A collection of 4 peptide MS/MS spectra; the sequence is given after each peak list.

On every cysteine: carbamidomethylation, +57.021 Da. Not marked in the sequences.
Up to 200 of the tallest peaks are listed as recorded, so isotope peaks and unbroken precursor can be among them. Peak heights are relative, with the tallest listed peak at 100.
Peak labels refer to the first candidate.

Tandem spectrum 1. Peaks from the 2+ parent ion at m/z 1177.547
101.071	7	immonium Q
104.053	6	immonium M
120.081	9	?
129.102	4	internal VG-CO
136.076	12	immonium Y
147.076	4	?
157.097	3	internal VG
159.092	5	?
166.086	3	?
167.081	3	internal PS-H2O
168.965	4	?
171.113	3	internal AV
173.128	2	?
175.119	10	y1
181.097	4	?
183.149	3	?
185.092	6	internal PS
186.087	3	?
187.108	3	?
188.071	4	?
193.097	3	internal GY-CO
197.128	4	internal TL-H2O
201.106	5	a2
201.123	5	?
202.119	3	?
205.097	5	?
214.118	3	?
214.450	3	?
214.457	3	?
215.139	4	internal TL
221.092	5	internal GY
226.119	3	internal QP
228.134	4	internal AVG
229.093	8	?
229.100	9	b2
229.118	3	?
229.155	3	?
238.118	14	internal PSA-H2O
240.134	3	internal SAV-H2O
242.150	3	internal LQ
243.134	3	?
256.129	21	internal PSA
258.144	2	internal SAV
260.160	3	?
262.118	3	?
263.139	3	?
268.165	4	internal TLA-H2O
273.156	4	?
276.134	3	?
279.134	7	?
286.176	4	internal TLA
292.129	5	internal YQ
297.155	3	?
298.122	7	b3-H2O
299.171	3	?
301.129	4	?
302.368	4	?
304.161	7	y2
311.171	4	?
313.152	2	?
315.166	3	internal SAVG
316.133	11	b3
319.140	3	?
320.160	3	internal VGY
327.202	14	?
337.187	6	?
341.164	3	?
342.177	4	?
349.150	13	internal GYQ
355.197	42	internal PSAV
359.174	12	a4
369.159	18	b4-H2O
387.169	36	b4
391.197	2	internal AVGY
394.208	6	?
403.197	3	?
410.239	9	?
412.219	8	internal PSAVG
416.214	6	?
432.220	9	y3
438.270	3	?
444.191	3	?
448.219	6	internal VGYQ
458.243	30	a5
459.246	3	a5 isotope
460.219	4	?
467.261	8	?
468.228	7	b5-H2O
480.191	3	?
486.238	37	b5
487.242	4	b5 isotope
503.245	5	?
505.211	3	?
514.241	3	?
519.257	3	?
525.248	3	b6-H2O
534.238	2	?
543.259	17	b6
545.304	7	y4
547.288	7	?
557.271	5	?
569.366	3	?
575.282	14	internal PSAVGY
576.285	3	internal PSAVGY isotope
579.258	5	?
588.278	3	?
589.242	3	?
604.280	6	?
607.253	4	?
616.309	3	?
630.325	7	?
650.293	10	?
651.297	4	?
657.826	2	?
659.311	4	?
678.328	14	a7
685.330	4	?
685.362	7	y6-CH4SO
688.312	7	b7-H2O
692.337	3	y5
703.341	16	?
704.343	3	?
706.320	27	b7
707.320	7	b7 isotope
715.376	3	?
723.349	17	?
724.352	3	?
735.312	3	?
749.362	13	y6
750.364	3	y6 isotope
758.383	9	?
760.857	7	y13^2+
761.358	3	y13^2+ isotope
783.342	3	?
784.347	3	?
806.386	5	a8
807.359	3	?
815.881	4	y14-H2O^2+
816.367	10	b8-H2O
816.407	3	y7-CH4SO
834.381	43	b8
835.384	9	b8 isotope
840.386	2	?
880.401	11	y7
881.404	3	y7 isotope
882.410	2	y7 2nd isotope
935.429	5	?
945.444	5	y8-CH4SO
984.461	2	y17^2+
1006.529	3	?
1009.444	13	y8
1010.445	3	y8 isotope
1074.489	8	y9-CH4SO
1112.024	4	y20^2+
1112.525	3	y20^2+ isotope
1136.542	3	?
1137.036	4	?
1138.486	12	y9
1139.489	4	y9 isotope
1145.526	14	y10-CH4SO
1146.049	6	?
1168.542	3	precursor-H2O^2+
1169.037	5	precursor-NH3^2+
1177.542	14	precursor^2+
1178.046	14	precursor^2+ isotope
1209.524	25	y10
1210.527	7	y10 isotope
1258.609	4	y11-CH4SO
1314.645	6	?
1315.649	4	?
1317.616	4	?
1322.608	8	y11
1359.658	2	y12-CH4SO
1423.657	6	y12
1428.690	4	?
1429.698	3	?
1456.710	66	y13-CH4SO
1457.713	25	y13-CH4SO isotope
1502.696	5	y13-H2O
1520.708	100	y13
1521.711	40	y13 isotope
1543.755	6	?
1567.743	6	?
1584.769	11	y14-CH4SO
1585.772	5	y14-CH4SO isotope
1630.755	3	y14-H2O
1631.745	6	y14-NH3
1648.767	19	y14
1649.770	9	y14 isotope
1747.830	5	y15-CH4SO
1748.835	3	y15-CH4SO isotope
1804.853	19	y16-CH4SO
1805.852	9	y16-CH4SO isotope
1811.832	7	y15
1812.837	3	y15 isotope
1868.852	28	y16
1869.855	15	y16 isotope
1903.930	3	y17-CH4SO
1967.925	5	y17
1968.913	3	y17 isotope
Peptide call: MPSAVGYQPTLAEEMGM(ox)LQER, 98%
Molecular formula: C99H160N26O34S3
Intensity explained: 74%
Backbone bonds with an ion: 20 of 20
Protein: ATP synthase subunit beta (atpD, Q5ZRA1)
Residues the ladder does not order: none

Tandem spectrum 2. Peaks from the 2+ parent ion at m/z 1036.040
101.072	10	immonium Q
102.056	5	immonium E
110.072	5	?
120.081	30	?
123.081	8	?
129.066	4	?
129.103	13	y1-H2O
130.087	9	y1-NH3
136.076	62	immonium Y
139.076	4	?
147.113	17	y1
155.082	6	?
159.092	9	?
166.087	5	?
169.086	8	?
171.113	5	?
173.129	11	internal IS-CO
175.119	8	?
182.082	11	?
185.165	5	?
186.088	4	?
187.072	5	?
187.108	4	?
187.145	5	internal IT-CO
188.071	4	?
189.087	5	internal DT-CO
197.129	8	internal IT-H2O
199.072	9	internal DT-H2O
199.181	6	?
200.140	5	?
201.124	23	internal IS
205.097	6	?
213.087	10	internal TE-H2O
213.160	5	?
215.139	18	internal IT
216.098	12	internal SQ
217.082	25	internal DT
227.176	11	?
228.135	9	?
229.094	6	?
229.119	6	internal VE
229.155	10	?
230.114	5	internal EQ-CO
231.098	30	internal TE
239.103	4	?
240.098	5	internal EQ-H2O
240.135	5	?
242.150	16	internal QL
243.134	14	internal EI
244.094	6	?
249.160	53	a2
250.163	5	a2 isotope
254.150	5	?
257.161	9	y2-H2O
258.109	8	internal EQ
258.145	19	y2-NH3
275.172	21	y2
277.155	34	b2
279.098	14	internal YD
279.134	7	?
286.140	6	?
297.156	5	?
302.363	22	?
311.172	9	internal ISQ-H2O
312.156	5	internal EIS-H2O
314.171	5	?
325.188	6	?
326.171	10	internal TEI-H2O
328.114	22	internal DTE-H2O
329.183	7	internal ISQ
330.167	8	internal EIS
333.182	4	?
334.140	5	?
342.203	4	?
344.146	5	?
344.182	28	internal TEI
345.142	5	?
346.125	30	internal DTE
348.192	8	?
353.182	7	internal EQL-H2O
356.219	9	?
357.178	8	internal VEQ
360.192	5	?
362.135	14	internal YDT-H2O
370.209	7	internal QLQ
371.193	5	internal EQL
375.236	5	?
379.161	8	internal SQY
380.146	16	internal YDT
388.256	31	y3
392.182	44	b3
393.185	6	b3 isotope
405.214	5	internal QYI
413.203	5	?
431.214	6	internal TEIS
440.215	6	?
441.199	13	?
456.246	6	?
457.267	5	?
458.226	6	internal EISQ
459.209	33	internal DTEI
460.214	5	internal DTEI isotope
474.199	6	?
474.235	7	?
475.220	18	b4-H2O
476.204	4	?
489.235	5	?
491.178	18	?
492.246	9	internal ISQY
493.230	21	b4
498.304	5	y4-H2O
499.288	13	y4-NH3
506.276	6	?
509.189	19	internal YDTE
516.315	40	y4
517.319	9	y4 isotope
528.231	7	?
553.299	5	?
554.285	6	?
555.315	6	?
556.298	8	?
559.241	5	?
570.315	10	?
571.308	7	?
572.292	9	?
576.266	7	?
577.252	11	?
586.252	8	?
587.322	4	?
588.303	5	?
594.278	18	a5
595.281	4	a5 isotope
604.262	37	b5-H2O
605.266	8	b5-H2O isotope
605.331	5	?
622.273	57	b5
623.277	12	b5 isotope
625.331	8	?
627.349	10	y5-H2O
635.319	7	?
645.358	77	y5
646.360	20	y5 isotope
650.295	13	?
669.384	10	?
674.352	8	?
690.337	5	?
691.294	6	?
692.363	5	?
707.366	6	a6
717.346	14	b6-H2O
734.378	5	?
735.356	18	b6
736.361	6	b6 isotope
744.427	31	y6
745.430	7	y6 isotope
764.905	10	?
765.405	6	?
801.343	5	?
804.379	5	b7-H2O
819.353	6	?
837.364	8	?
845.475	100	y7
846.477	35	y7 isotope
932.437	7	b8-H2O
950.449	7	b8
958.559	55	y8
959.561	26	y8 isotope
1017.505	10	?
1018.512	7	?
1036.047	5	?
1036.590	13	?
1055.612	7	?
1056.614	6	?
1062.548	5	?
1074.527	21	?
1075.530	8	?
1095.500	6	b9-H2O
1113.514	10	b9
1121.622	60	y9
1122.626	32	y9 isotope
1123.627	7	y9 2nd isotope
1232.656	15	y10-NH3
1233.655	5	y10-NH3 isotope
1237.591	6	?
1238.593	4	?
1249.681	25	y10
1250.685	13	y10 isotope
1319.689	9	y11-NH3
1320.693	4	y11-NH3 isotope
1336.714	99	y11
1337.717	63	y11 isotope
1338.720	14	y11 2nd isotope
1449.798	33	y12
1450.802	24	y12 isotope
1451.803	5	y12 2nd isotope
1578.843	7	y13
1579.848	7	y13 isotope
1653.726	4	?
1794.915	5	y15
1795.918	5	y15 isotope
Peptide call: LYDTEISQYITVEQLQK, 99%
Molecular formula: C93H147N21O32
Intensity explained: 74%
Backbone bonds with an ion: 15 of 16
Residues the ladder does not order: L1-Y2

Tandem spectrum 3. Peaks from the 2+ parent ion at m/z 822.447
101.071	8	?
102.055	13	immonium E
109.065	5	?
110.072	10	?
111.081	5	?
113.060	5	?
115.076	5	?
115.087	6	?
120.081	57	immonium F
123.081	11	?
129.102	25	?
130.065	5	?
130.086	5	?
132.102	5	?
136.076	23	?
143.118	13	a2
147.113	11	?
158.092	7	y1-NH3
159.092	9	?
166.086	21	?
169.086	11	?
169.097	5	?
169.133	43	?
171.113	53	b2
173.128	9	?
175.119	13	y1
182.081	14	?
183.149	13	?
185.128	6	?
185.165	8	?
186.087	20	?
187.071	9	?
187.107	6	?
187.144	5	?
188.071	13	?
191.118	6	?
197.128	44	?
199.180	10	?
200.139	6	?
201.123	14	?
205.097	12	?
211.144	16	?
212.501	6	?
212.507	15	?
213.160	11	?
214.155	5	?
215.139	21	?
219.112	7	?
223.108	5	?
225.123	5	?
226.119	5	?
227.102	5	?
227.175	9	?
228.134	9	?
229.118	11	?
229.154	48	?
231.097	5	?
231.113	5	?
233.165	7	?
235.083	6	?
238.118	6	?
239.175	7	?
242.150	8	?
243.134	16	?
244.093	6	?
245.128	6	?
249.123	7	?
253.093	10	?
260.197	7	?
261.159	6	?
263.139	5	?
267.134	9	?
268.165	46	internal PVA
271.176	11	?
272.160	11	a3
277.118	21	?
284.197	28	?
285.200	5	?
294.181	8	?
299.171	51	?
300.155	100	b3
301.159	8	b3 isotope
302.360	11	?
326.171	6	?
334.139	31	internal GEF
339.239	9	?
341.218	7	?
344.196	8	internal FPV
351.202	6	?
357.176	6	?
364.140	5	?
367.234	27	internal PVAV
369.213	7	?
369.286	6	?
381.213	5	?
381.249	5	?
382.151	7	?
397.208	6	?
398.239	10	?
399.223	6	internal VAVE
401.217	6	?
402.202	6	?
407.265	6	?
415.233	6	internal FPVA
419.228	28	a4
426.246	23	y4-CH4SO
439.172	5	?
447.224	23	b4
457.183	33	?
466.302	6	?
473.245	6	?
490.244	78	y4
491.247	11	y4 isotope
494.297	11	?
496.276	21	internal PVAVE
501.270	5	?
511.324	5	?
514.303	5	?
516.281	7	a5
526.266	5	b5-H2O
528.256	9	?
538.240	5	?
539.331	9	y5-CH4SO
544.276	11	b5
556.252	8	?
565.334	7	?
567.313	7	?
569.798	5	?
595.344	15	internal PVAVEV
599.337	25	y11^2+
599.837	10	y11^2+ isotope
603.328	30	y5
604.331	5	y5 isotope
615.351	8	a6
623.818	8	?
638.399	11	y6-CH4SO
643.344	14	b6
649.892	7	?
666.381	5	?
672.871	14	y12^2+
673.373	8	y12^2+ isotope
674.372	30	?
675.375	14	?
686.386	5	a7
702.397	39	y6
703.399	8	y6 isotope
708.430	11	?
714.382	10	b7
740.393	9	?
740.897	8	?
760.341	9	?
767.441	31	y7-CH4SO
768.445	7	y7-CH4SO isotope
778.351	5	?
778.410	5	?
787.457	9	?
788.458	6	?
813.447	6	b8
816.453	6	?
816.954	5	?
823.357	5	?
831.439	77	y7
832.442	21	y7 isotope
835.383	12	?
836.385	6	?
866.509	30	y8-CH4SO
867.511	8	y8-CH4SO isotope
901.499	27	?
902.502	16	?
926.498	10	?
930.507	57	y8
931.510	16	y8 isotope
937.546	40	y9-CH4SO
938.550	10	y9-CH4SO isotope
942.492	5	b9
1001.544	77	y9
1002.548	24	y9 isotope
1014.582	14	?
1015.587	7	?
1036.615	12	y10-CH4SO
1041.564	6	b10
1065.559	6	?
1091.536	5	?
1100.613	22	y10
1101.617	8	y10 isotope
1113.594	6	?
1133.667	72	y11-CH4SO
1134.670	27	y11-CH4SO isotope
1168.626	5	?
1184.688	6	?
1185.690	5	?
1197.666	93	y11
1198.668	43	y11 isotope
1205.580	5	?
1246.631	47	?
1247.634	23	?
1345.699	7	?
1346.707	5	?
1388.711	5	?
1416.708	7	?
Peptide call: LGEFPVAVEVIPM(ox)AR, 99%
Molecular formula: C75H122N18O21S
Intensity explained: 51%
Backbone bonds with an ion: 11 of 14
Protein: Ribose-5-phosphate isomerase A (rpiA, Q5ZZB7)
Residues the ladder does not order: L1-G2, P12-A14

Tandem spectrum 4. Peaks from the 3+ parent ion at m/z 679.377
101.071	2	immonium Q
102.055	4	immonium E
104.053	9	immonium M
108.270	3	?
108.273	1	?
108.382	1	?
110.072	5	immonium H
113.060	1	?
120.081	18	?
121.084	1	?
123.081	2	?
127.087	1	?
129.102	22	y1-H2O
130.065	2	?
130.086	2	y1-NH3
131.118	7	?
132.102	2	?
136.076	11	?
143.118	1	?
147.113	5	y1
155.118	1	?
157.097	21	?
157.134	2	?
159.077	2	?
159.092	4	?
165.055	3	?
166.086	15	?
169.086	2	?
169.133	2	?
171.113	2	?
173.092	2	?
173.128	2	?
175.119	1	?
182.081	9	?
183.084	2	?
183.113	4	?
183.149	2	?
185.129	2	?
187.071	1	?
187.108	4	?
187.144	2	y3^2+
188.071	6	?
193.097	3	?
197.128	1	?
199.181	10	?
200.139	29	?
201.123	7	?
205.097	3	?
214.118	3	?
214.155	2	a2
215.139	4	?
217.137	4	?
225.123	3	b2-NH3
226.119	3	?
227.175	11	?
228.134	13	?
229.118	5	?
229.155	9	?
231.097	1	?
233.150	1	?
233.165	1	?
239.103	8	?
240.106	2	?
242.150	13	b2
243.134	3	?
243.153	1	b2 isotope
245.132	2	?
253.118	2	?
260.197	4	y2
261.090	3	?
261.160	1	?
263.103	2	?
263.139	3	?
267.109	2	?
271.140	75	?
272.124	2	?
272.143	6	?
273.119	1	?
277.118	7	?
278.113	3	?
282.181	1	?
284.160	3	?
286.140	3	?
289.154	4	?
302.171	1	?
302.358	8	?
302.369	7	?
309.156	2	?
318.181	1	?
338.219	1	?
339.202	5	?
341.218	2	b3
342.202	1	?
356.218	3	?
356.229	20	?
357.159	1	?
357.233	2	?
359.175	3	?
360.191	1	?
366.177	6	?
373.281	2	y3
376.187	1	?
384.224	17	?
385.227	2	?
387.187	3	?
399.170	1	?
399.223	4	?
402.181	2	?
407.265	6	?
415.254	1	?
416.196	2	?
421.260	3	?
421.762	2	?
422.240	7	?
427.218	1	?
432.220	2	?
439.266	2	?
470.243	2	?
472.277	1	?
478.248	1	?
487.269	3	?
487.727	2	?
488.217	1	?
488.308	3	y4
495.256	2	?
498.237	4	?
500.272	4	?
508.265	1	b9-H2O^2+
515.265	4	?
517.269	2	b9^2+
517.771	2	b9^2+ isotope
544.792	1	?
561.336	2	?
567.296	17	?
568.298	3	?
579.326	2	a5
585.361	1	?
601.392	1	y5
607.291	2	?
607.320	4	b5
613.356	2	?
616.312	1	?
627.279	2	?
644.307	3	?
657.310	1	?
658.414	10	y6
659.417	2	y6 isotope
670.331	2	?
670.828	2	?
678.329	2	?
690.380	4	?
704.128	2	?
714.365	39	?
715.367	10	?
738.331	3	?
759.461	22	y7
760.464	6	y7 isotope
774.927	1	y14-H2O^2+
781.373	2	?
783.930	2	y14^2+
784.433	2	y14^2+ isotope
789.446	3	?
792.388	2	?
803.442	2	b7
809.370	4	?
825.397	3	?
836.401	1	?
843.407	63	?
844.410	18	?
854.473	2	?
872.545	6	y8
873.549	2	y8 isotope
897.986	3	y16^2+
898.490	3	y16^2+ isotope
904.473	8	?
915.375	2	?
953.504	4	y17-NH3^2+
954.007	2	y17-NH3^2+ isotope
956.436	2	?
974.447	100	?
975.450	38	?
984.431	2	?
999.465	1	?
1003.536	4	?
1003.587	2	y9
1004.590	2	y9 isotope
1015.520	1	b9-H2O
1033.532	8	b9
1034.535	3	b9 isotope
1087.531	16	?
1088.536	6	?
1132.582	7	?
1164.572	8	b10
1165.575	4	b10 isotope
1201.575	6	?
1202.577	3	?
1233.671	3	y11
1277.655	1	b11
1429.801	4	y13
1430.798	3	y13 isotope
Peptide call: IQVEHPVTEMITGIDLIK, 90%
Molecular formula: C91H154N22O28S
Intensity explained: 18%
Backbone bonds with an ion: 14 of 17
Protein: Biotin carboxylase (accC, A0A2S6F5U7)
Residues the ladder does not order: I1-Q2, P6-V7, T8-E9

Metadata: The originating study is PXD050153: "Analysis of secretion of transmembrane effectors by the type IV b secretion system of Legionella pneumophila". Sample species: Legionella pneumophila. The study asks how transmembrane-domain effectors of Legionella pneumophila are secreted by the type IVb (Dot/Icm) secretion system. Bacterial crude membranes were separated on a sucrose density gradient into 12 fractions, and fractions were analysed by in-gel digestion and LC-MS/MS to profile effector localisation. Some inner membrane samples were urea-extracted before analysis. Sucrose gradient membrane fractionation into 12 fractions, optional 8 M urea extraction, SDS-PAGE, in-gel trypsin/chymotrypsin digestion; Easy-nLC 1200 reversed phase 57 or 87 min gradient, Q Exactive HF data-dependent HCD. Digestion of the proteins employed trypsin. The method of fragmentation was HCD.